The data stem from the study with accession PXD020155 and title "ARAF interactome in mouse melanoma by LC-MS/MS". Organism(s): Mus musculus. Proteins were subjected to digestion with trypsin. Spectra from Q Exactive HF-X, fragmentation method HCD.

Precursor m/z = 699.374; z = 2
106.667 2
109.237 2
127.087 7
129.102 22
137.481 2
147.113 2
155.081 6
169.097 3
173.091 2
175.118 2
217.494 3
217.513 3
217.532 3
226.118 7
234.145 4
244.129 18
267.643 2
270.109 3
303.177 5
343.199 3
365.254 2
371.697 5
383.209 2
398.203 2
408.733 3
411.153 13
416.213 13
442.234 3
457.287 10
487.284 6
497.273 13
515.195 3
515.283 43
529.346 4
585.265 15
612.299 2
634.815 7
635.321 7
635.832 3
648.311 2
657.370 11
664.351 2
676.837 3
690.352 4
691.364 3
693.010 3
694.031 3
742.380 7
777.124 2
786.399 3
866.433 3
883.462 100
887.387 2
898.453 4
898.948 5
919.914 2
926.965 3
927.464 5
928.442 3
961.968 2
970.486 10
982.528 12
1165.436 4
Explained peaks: {"y1+ +R": 175.118, "y2+ +Q": 303.177, "y5+ +PKE": 657.370, "y6+ +E": 786.399, "y7+ +P": 883.462, "y7++": 442.234, "y8+ +V": 982.528, "b2+ +AT": 173.091, "b4+ +DK": 416.213, "b5+ +V": 515.283, "y7-NH3+": 866.433, "b2-H2O+": 155.081, "b3-H2O+": 270.109, "b4-H2O+": 398.203, "b5-H2O+": 497.273, "a5+": 487.284, "internal-DK": 244.129, "internal-DKV": 343.199}
Shortlist:
1. ATDKVPEPKEQR (confidence 0.99)
PTMs: none | Explained intensity: 55% | Organism: Mus musculus | Order not fixed by the main ion series: A1-T2, D3-K4, P8-E10